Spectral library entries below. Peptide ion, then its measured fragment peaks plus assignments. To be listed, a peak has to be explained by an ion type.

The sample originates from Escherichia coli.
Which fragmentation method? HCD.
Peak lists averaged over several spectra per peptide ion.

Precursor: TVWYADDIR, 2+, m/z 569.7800
159.09 : 687 <immonium W>, 173.13 : 999 <a2>, 175.12 : 226 <y1>, 201.12 : 194 <b2>, 288.20 : 969 <y2>, 403.23 : 154 <y3>
589.30 : 316 <y5>, 752.36 : 433 <y6>, 938.44 : 535 <y7>
Confidence in the match: 99%